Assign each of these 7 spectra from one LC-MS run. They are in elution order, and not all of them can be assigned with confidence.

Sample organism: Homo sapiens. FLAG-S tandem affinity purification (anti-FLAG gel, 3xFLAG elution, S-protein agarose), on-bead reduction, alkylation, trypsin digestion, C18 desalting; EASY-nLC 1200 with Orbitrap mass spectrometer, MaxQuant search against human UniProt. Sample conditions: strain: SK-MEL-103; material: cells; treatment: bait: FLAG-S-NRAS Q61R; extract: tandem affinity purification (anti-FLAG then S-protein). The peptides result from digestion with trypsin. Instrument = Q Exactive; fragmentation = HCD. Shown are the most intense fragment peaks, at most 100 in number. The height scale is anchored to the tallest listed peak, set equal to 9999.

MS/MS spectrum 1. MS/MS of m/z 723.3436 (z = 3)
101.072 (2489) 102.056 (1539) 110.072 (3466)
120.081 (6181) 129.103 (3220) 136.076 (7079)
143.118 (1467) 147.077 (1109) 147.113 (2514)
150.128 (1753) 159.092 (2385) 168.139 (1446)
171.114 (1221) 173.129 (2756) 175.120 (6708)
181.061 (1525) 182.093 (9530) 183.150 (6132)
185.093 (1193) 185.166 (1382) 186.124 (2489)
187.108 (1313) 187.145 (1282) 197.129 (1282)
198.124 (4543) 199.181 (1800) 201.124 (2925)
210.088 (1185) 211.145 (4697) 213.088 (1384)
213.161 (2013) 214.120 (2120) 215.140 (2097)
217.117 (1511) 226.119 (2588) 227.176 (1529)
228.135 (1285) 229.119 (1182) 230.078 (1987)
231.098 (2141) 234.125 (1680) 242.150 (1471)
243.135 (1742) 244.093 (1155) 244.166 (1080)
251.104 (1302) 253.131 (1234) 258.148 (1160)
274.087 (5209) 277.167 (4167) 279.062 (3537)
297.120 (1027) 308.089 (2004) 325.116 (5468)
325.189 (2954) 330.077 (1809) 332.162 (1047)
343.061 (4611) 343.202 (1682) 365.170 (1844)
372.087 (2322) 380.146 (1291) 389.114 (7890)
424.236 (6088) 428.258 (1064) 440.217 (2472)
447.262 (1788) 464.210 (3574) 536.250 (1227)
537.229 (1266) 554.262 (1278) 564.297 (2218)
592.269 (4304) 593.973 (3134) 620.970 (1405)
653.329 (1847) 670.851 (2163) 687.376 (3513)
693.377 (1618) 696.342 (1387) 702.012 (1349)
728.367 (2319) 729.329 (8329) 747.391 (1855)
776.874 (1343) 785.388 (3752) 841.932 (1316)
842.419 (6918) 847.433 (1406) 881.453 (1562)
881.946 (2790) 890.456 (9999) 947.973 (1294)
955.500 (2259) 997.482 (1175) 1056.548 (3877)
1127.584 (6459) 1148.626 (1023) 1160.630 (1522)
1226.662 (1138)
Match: [Formyl]-NMDPLNDNVATLLHQSSDR
Reliability: favoured, 80%
Precursor neutral mass: 2167.009 Da
Interpreted peaks:
| m/z | ion |
|---|---|
| 175.120 | y1 +R |
| 464.210 | y4 +SSD |
| 592.269 | y5 +Q |
| 729.329 | y6 +H |
| 365.170 | y6^2 |
| 842.419 | y7 +L |
| 955.500 | y8 +L |
| 1056.548 | y9 +T |
| 1127.584 | y10 +A |
| 564.297 | y10^2 |
| 1226.662 | y11 +V |
| 670.851 | y12^2 +N |
| 728.367 | y13^2 +D |
| 785.388 | y14^2 +N |
| 841.932 | y15^2 +L |
| 890.456 | y16^2 +P |
| 593.973 | y16^3 |
| 947.973 | y17^2 +D |
| 274.087 | b2 +[Formyl]-NM |
| 389.114 | b3 +D |
| 776.874 | y14-NH3^2 |
| 881.453 | y16-H2O^2 |
| 881.946 | y16-NH3^2 |
| 372.087 | b3-NH3 |
| 325.189 | PLN internal |
| 440.217 | DPLN internal |
| 554.262 | PLNDN internal |
| 653.329 | PLNDNV internal |
| 101.072 | Imm-Q |
| 110.072 | Imm-H |

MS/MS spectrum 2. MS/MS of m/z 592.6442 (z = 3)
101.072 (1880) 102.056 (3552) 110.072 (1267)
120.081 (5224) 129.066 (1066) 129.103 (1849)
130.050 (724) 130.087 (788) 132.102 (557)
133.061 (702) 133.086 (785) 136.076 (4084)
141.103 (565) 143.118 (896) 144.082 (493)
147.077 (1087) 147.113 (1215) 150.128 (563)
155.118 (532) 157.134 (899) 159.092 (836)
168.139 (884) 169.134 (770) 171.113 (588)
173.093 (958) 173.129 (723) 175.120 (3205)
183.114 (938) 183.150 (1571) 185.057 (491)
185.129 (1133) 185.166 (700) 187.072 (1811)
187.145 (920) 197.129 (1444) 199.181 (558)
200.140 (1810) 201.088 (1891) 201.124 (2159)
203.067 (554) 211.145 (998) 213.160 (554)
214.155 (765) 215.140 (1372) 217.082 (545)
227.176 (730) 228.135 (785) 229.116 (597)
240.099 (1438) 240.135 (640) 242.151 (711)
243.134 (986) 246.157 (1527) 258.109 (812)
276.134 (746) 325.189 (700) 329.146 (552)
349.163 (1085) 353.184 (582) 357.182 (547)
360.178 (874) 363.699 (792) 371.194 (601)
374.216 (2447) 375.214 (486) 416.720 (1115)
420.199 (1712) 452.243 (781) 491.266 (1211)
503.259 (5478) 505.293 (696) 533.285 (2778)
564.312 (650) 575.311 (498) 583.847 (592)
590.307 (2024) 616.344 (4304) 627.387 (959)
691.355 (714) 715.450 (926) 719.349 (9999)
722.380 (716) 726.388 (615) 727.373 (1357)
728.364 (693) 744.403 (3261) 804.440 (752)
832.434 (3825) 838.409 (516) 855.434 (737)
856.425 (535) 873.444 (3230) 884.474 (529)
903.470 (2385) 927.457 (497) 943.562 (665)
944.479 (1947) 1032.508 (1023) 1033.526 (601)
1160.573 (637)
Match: [Delta:H(2)C(2)]-HGQALGELAEQLEQAR
Reliability: uncertain, 45%
Precursor neutral mass: 1774.911 Da
Interpreted peaks:
| m/z | ion |
|---|---|
| 175.120 | y1 +R |
| 246.157 | y2 +A |
| 374.216 | y3 +Q |
| 503.259 | y4 +E |
| 616.344 | y5 +L |
| 744.403 | y6 +Q |
| 873.444 | y7 +E |
| 944.479 | y8 +A |
| 349.163 | b3 +[Delta:H(2)C(2)]-HGQ |
| 420.199 | b4 +A |
| 533.285 | b5 +L |
| 590.307 | b6 +G |
| 719.349 | b7 +E |
| 360.178 | b7^2 |
| 832.434 | b8 +L |
| 416.720 | b8^2 |
| 903.470 | b9 +A |
| 452.243 | b9^2 |
| 1032.508 | b10 +E |
| 1160.573 | b11 +Q |
| 726.388 | y6-H2O |
| 727.373 | y6-NH3 |
| 363.699 | y6-H2O^2 |
| 855.434 | y7-H2O |
| 856.425 | y7-NH3 |
| 927.457 | y8-NH3 |
| 505.293 | a5 |
| 691.355 | a7 |
| 804.440 | a8 |
| 143.118 | LG-CO internal |
| 157.134 | AL-CO internal |
| 171.113 | LG internal |
| 173.093 | AE-CO internal |
| 185.129 | AL internal |
| 187.072 | GE internal |
| 201.088 | AE internal |
| 214.155 | QL-CO internal |
| 215.140 | EL-CO internal |
| 240.099 | EQ-H2O internal |
| 242.151 | QL internal |
| 243.134 | EL internal |
| 258.109 | EQ internal |
| 329.146 | AEQ internal |
| 353.184 | EQL-H2O internal |
| 371.194 | EQL internal |
| 101.072 | Imm-Q |
| 102.056 | Imm-E |
| 110.072 | Imm-H |

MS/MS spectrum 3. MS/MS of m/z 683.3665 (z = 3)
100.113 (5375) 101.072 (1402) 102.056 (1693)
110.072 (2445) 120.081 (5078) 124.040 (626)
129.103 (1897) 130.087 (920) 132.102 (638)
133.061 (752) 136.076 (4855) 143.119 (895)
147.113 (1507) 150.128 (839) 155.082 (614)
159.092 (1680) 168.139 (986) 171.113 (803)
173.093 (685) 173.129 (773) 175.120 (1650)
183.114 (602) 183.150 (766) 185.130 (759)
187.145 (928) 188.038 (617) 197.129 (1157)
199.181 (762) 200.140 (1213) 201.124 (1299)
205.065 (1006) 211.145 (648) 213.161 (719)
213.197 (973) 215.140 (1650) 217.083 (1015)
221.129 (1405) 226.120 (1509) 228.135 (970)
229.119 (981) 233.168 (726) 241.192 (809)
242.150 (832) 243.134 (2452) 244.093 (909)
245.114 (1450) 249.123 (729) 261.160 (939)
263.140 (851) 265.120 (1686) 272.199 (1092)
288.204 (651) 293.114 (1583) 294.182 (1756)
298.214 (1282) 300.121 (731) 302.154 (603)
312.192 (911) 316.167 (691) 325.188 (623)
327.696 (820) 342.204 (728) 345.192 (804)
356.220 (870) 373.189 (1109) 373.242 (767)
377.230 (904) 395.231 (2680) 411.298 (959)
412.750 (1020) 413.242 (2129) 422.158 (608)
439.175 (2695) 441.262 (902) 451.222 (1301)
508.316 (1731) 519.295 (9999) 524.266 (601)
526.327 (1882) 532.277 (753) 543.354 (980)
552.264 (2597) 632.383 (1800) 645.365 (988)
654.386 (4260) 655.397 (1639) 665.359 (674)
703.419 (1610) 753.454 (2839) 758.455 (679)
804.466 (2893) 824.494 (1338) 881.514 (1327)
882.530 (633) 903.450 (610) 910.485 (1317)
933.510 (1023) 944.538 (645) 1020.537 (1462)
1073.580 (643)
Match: unassigned
Precursor neutral mass: 2047.078 Da

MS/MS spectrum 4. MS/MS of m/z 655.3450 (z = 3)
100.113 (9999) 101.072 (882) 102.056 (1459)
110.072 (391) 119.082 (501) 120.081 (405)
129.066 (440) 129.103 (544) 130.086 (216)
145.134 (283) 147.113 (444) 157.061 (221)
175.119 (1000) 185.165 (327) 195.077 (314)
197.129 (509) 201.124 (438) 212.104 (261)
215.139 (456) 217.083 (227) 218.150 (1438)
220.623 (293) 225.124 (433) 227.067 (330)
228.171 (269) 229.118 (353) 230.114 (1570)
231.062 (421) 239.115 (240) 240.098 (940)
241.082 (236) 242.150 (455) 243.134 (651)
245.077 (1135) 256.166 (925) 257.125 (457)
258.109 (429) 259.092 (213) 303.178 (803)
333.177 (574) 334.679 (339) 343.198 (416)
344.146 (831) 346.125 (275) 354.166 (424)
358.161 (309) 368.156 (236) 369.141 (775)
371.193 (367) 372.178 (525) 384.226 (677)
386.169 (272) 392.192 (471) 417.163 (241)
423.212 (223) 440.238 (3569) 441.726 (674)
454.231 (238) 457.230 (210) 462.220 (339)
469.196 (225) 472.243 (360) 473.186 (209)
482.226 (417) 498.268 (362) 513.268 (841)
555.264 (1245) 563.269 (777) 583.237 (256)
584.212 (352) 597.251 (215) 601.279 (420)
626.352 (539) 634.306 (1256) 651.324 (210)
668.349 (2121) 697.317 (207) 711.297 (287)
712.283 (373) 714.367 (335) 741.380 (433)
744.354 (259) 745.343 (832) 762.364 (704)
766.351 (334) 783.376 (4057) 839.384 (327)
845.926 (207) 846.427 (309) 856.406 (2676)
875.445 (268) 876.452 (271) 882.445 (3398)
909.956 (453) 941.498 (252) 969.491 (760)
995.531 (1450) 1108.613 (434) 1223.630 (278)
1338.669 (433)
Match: LQQE[Methyl]LDDLLVDLDHQR
Reliability: favoured, 65%
Precursor neutral mass: 1963.013 Da
Interpreted peaks:
| m/z | ion |
|---|---|
| 175.119 | y1 +R |
| 303.178 | y2 +Q |
| 440.238 | y3 +H |
| 220.623 | y3^2 |
| 555.264 | y4 +D |
| 668.349 | y5 +L |
| 334.679 | y5^2 |
| 783.376 | y6 +D |
| 392.192 | y6^2 |
| 882.445 | y7 +V |
| 441.726 | y7^2 |
| 995.531 | y8 +L |
| 498.268 | y8^2 |
| 1108.613 | y9 +L |
| 1223.630 | y10 +D |
| 1338.669 | y11 +D |
| 242.150 | b2 +LQ |
| 513.268 | b4 +QE[Methyl] |
| 626.352 | b5 +L |
| 741.380 | b6 +D |
| 856.406 | b7 +D |
| 969.491 | b8 +L |
| 423.212 | y3-NH3 |
| 651.324 | y5-NH3 |
| 766.351 | y6-NH3 |
| 225.124 | b2-NH3 |
| 839.384 | b7-NH3 |
| 941.498 | a8 |
| 344.146 | LDD internal |
| 354.166 | E[Methyl]LD-H2O internal |
| 372.178 | E[Methyl]LD internal |
| 457.230 | LDDL internal |
| 101.072 | Imm-Q |
| 110.072 | Imm-H |

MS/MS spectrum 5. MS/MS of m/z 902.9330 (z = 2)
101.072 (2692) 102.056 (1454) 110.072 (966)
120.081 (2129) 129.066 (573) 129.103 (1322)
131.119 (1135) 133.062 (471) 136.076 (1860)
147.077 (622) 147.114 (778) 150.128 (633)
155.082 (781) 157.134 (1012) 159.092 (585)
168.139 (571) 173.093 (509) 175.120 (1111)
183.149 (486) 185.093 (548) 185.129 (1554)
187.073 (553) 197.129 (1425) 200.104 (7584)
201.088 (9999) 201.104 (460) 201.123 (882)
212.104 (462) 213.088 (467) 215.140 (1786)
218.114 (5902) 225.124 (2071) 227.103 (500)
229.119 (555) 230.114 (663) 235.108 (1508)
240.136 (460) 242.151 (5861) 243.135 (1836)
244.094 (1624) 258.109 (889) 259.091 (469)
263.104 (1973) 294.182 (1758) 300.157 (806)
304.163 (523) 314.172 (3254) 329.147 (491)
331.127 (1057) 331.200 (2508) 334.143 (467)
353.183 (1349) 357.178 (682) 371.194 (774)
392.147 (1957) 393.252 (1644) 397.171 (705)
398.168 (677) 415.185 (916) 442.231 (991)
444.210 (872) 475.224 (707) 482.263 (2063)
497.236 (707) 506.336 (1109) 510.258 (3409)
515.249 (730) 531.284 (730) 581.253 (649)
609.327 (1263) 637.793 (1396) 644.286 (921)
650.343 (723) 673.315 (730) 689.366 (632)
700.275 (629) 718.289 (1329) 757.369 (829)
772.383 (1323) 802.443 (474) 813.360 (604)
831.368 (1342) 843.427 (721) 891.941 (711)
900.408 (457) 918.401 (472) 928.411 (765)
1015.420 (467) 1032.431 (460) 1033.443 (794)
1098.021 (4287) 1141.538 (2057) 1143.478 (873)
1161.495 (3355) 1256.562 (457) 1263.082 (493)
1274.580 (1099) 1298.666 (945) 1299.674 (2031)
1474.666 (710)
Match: LEGDSTDLSDQIAELQA
Reliability: secure, 99%
Molecular formula: C74H121N19O33
Mass error: +7.8 ppm
Matched intensity: 45%
Precursor neutral mass: 1803.851 Da
Interpreted peaks:
| m/z | ion |
|---|---|
| 218.114 | y2 +QA |
| 331.200 | y3 +L |
| 531.284 | y5 +AE |
| 243.135 | b2 +LE |
| 300.157 | b3 +G |
| 415.185 | b4 +D |
| 718.289 | b7 +STD |
| 831.368 | b8 +L |
| 918.401 | b9 +S |
| 1033.443 | b10 +D |
| 1161.495 | b11 +Q |
| 1274.580 | b12 +I |
| 1474.666 | b14 +AE |
| 200.104 | y2-H2O |
| 201.088 | y2-NH3 |
| 314.172 | y3-NH3 |
| 442.231 | y4-H2O |
| 225.124 | b2-H2O |
| 397.171 | b4-H2O |
| 700.275 | b7-H2O |
| 813.360 | b8-H2O |
| 900.408 | b9-H2O |
| 1015.420 | b10-H2O |
| 1143.478 | b11-H2O |
| 1256.562 | b12-H2O |
| 215.140 | a2 |
| 331.127 | SDQ internal |
| 353.183 | ELQ-H2O internal |
| 357.178 | DQI internal |
| 371.194 | ELQ internal |
| 444.210 | LSDQ internal |
| 101.072 | Imm-Q |
| 102.056 | Imm-E |

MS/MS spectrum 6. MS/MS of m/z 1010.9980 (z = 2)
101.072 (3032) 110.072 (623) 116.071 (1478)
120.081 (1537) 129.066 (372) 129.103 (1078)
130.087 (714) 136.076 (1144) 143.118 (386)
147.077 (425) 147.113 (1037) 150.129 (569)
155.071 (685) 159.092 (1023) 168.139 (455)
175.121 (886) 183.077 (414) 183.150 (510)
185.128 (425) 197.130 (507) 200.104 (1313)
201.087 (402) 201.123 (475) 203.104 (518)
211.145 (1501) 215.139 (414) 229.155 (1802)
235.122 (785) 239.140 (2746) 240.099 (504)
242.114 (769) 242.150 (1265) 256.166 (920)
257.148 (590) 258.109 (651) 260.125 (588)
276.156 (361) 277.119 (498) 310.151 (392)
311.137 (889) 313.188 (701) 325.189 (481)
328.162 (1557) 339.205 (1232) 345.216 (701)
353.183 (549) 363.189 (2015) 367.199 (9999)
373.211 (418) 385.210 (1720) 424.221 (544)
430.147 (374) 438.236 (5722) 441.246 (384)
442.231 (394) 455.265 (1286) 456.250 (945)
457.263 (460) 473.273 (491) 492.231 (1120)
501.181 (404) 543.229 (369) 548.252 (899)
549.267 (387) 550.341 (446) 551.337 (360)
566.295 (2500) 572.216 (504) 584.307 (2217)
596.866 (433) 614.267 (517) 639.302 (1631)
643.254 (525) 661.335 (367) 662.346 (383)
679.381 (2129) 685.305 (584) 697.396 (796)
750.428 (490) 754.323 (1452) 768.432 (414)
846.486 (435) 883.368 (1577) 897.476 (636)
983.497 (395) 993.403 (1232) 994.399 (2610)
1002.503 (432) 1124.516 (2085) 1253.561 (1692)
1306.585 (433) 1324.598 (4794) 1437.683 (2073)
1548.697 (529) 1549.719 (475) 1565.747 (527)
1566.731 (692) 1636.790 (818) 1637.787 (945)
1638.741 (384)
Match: E[Methyl]LQAQIAELQEDFESEK
Reliability: probable, 90%
Molecular formula: C87H137N21O34
Mass error: +8.8 ppm
Matched intensity: 70%
Precursor neutral mass: 2019.981 Da
Interpreted peaks:
| m/z | ion |
|---|---|
| 147.113 | y1 +K |
| 276.156 | y2 +E |
| 363.189 | y3 +S |
| 492.231 | y4 +E |
| 639.302 | y5 +F |
| 754.323 | y6 +D |
| 883.368 | y7 +E |
| 1124.516 | y9 +LQ |
| 1253.561 | y10 +E |
| 1324.598 | y11 +A |
| 1437.683 | y12 +I |
| 1565.747 | y13 +Q |
| 1636.790 | y14 +A |
| 257.148 | b2 +E[Methyl]L |
| 385.210 | b3 +Q |
| 456.250 | b4 +A |
| 584.307 | b5 +Q |
| 697.396 | b6 +I |
| 768.432 | b7 +A |
| 897.476 | b8 +E |
| 129.103 | y1-H2O |
| 130.087 | y1-NH3 |
| 994.399 | y8-NH3 |
| 1306.585 | y11-H2O |
| 1548.697 | y13-NH3 |
| 239.140 | b2-H2O |
| 367.199 | b3-H2O |
| 438.236 | b4-H2O |
| 566.295 | b5-H2O |
| 679.381 | b6-H2O |
| 750.428 | b7-H2O |
| 116.071 | a1 |
| 229.155 | a2 |
| 183.077 | AE-H2O internal |
| 185.128 | IA internal |
| 200.104 | QA internal |
| 201.087 | AE internal |
| 240.099 | QE-H2O internal |
| 242.150 | LQ internal |
| 258.109 | QE internal |
| 277.119 | FE internal |
| 313.188 | LQA internal |
| 328.162 | QAQ internal |
| 441.246 | LQAQ internal |
| 442.231 | QIAE internal |
| 101.072 | Imm-Q |
| 120.081 | Imm-F |
| 1637.787 | y14+i |

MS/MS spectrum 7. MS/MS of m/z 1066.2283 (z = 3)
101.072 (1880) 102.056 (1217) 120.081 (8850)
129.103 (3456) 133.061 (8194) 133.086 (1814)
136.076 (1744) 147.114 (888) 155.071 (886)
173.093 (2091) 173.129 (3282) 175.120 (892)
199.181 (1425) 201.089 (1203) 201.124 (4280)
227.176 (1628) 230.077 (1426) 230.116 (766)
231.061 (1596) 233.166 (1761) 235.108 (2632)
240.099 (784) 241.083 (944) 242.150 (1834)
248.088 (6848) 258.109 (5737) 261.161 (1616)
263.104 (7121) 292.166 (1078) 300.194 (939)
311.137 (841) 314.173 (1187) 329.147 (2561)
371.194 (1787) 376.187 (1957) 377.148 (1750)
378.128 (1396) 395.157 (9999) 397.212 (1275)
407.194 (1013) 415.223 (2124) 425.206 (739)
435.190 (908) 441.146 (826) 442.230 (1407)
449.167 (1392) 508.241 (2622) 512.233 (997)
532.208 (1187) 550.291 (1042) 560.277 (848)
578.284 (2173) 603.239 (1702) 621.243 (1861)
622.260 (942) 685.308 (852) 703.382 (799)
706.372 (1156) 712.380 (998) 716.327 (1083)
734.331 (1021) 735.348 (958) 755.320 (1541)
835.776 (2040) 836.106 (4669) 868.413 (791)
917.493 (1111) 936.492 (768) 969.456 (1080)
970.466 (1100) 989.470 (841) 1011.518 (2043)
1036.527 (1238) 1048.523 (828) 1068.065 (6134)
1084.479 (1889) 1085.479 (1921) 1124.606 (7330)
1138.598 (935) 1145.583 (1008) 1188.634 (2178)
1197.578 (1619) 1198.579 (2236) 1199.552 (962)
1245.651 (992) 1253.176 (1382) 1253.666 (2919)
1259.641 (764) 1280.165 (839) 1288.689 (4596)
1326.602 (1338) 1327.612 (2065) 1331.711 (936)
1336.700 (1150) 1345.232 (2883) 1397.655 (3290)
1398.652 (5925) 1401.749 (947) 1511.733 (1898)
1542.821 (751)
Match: SIVDYKPNLDLLEQQHQLIQEALIFDN
Reliability: secure, 99%
Molecular formula: C144H226N36O46
Mass error: +5.6 ppm
Matched intensity: 65%
Precursor neutral mass: 3195.663 Da
Interpreted peaks:
| m/z | ion |
|---|---|
| 133.061 | y1 +N |
| 248.088 | y2 +D |
| 395.157 | y3 +F |
| 508.241 | y4 +I |
| 201.124 | b2 +SI |
| 300.194 | b3 +V |
| 415.223 | b4 +D |
| 578.284 | b5 +Y |
| 706.372 | b6 +K |
| 1145.583 | b10 |
| 1011.518 | b17^2 |
| 1068.065 | b18^2 +L |
| 1124.606 | b19^2 +I |
| 1188.634 | b20^2 +Q |
| 1253.176 | b21^2 +E |
| 1288.689 | b22^2 +A |
| 1345.232 | b23^2 +L |
| 1401.749 | b24^2 +I |
| 230.077 | y2-H2O |
| 231.061 | y2-NH3 |
| 377.148 | y3-H2O |
| 378.128 | y3-NH3 |
| 397.212 | b4-H2O |
| 560.277 | b5-H2O |
| 1280.165 | b22-NH3^2 |
| 1336.700 | b23-NH3^2 |
| 173.129 | a2 |
| 550.291 | a5 |
| 173.093 | EA-CO internal |
| 199.181 | LL-CO internal |
| 201.089 | EA internal |
| 227.176 | LL internal |
| 230.116 | EQ-CO internal |
| 233.166 | IF-CO internal |
| 235.108 | FD-CO internal |
| 240.099 | EQ-H2O internal |
| 242.150 | QL internal |
| 258.109 | EQ internal |
| 261.161 | IF internal |
| 263.104 | FD internal |
| 292.166 | YK internal |
| 311.137 | QEA-H2O internal |
| 314.173 | EAL internal |
| 329.147 | QEA internal |
| 371.194 | LEQ internal |
| 376.187 | IFD internal |
| 407.194 | DYK internal |
| 442.230 | IQEA internal |
| 101.072 | Imm-Q |
| 102.056 | Imm-E |
| 120.081 | Imm-F |
| 136.076 | Imm-Y |